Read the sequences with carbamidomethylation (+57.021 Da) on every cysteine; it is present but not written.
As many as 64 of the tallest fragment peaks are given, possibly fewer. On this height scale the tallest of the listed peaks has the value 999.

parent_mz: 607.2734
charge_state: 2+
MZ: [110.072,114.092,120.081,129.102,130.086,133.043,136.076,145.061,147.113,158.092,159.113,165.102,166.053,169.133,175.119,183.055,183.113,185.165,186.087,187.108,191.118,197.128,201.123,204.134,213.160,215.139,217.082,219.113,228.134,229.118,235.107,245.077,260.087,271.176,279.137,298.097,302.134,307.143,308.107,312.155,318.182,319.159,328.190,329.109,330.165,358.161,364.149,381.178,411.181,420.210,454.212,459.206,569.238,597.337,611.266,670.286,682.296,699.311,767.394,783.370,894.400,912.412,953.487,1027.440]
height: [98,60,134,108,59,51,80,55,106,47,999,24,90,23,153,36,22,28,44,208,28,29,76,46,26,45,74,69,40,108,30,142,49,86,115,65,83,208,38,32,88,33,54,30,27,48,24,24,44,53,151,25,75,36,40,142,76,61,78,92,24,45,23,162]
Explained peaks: 120.081 F immonium | 129.102 y1-18 | 130.086 y1-17 | 133.043 C(cam) immonium | 147.113 y1 | 159.113 a2 | 187.108 b2 | 197.128 internal-LT-18 | 215.139 internal-LT | 217.082 internal-TD | 245.077 internal-DE | 302.134 b3 | 307.143 y2 | 308.107 internal-FC | 312.155 internal-LTD-18 | 330.165 internal-LTD | 358.161 internal-DEL | 364.149 internal-TDF | 454.212 y3 | 459.206 internal-DELT | 569.238 y4 | 670.286 y5 | 783.370 y6 | 894.400 y7-18 | 912.412 y7 | 1027.440 y8
Sequence: SVDELTDFCK (prob. 99%)
Mods: only the fixed ones
Molecular formula: C51H80N12O20S
Calculated mass: 1212.5333 Da
Share of listed intensity explained: 59%
Bond coverage: 8 of 9
Observed mass: 1212.532 Da
Stretches of unproven order: S1-V2

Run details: Organisms in this study: Spodoptera frugiperda and Trichoplusia ni. Experimental condition: strain: Sf21; material: cells; extract: tryptic peptides, high pH reversed-phase prefractionated; method: MaxQuant Andromeda peak list, HCD FTMS. Proteolysis was carried out with trypsin. The software merged each recognised isotope cluster into one peak at charge 1.